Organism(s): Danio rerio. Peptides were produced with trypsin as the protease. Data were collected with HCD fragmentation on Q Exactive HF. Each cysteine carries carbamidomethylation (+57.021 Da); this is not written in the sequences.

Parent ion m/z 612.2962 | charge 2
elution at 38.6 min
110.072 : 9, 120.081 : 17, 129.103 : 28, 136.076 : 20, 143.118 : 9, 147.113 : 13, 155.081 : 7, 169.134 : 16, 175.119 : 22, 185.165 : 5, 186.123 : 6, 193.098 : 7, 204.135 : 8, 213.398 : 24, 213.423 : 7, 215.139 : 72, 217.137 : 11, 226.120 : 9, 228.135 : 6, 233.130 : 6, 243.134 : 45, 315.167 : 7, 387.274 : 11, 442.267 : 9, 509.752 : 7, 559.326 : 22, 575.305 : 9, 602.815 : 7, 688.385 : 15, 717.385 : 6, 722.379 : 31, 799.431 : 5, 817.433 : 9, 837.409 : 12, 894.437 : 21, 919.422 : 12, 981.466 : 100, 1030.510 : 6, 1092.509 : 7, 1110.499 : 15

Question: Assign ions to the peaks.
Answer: y1+ +R (175.119); y3+ +LV (387.274); y5+ +GD (559.326); y6+ +Y (722.379); y7+ +D (837.409); y8+ +G (894.437); y9+ +S (981.466); y10+ +E (1110.499); b2+ +LE (243.134); y10-H2O+ (1092.509); a2+ (215.139); immonium Y (136.076)

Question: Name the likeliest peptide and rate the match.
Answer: LESGDYGDLVR (99%)
Likely co-fragmented peptide: KLEEM[Oxidation]TGNVELLEEGK [z=3] - y1+ (147.113); y2+ (204.135); y5+ (575.305); y6+ (688.385); y7+ (817.433); b8+ (919.422)